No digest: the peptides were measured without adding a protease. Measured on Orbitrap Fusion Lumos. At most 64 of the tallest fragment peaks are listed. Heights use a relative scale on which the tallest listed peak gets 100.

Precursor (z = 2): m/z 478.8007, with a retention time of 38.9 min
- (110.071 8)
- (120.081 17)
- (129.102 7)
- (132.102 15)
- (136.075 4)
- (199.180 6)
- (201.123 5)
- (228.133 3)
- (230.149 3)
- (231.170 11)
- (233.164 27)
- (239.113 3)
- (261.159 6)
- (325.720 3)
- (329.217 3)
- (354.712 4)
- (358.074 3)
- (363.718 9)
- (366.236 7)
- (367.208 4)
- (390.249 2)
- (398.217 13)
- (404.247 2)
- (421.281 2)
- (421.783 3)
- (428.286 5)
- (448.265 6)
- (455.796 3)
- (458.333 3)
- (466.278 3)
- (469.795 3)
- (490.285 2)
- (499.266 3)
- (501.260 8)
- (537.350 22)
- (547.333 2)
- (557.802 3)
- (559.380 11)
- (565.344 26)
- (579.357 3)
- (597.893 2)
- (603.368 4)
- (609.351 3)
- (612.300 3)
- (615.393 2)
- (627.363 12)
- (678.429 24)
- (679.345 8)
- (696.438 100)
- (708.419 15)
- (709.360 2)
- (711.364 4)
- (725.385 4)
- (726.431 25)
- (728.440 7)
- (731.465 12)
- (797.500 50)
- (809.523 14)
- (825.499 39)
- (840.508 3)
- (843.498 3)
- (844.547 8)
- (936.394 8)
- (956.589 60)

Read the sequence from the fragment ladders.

With a charge of 2+, the precursor at m/z 478.8007 amounts to 955.587 Da as a neutral molecule.

y ions in order from the C-terminus, measured from water plus a proton (19.018):
y1 132.102: +113.084 = L/I
y2 231.170: +99.068 = V
y4 458.333: +227.163 = a gap that fits K + V (order open)
y5 559.380: +101.047 = T
y6 696.438: +137.058 = H
y7 809.523: +113.085 = L/I
The whole peptide (MH+) lies 147.07 above the last y ion, matching F

b series, read from the N-terminus, starting from a proton (1.007):
b2 261.159: +260.152 = a gap that fits F + L/I (order open)
b3 398.217: +137.058 = H
b4 499.266: +101.049 = T
b5 627.363: +128.097 = K
b6 726.431: +99.068 = V
b7 825.499: +99.068 = V
Step from the final b ion to the whole peptide (MH+ - H2O): 113.08 = L/I

The match is FLHTKVVI (calculated mass 955.585 Da). The mass differences alone cannot distinguish L from I.

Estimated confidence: 99%
Assignments:
  110.07 immonium H
  120.08 immonium F
  132.10 y1
  230.15 internal TK
  231.17 y2
  233.16 a2
  239.11 internal HT
  261.16 b2
  329.22 internal TKV
  354.71 b6-18^2
  363.72 b6^2
  367.21 internal HTK
  398.22 b3
  404.25 b7-18^2
  428.29 internal TKVV
  458.33 y4
  466.28 internal HTKV
  469.80 precursor-18^2
  499.27 b4
  559.38 y5
  609.35 b5-18
  627.36 b5
  678.43 y6-18
  696.44 y6
  708.42 b6-18
  726.43 b6
  797.50 a7
  809.52 y7
  825.50 b7
  956.59 precursor